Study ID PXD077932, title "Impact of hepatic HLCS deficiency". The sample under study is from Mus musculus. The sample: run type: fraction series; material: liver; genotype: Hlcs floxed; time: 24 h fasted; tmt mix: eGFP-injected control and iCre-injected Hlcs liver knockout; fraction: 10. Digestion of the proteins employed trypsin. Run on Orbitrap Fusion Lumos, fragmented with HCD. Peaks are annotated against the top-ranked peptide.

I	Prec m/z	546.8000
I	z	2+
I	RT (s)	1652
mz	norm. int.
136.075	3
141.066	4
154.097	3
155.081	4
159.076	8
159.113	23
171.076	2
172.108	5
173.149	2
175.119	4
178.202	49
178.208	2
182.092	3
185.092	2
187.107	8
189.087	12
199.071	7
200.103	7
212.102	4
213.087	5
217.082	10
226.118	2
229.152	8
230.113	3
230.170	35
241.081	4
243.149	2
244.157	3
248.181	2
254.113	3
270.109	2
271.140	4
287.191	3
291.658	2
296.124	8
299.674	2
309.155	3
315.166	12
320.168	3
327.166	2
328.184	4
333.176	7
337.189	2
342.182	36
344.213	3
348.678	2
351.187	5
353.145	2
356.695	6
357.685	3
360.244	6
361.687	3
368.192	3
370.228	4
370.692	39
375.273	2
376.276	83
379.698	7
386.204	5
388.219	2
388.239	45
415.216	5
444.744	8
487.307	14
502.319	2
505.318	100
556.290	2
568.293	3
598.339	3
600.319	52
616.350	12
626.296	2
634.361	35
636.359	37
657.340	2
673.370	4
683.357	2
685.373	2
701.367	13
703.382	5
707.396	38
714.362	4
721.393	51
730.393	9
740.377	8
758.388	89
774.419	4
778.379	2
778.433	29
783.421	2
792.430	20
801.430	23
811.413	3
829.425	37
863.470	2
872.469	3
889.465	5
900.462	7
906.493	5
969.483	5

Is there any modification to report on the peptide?
Yes, it is modified: a TMT 6/10/11-plex tag on K8.

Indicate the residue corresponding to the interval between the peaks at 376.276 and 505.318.
The difference is 129.042, which corresponds to glutamate (E), residue mass 129.043.

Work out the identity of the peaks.
376.276 y1 +K(tmt), 505.318 y2 +E, 636.359 y3 +M, 707.396 y4 +A, 778.433 y5 +A, 906.493 y6 +Q, 187.107 b2 +SV, 315.166 b3 +Q, 386.204 b4 +A, 487.307 y2-H2O, 889.465 y6-NH3, 444.744 y6-H2O^2, 368.192 b4-H2O, 159.113 a2, 271.140 QAA internal, 230.170 intact tag

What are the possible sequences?
SVQAAMEK(tmt)
Chance of being right: 0.99

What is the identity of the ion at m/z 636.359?
It is y3 at m/z 636.359: the last 3 residues (MEK), charge 1+.

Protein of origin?
Delta(3,5)-Delta(2,4)-dienoyl-CoA isomerase, mitochondrial (Ech1, O35459), residues 309 to 316.

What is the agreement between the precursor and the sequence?
Calculation gives m/z 546.7997, hence an error of +0.6 ppm.